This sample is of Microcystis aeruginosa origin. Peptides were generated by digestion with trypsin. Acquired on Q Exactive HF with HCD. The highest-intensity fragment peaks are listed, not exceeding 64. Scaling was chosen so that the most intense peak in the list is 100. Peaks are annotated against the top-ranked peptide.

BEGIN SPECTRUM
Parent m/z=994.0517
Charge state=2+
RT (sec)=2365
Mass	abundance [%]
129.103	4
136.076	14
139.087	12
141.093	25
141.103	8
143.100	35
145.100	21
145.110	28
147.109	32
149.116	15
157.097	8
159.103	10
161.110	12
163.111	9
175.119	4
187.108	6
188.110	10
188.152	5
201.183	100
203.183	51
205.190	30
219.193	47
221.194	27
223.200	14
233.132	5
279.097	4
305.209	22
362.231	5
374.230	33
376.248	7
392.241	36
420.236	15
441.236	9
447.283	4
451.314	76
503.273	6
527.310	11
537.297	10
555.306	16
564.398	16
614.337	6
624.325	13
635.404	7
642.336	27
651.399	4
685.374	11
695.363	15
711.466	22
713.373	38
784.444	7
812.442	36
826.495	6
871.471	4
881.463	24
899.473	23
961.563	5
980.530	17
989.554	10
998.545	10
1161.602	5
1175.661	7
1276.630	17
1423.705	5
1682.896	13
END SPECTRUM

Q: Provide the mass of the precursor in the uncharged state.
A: By the relation M = (m/z − 1.00728) × 2, M is 1986.089 Da.

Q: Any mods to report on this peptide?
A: Yes. Modification list: an iTRAQ 8-plex tag on the N-terminus and an iTRAQ 8-plex tag on K12.

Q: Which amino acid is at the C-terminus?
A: Lysine, symbol K.

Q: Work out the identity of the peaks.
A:
ion	m/z
y1 +K(itraq8)	451.314
y2 +L	564.398
y3 +F	711.466
y4 +D	826.495
y5 +Y	989.554
y7 +SV	1175.661
b1 +(itraq8)-S	392.241
b2 +Y	555.306
b3 +S	642.336
b4 +A	713.373
b5 +V	812.442
b6 +S	899.473
b7 +V	998.545
b8 +Y	1161.602
b9 +D	1276.630
b10 +F	1423.705
b2-H2O	537.297
b3-H2O	624.325
b4-H2O	695.363
b6-H2O	881.463
b7-H2O	980.530
a2	527.310
a3	614.337
a4	685.374
a5	784.444
VS internal	187.108
YD internal	279.097
imm(Y)	136.076
whole tag	305.209

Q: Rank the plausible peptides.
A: (itraq8)-SYSAVSVYDFLK(itraq8)
Chance of being right: 99%

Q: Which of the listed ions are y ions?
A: y1, y2, y3, y4, y5 and y7.

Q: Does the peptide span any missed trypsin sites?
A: None.

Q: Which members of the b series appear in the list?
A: b1, b2, b3, b4, b5, b6, b7, b8, b9 and b10.

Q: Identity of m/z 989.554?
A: m/z 989.554 is due to y5, that is, the last 5 residues (YDFLK), charge 1+.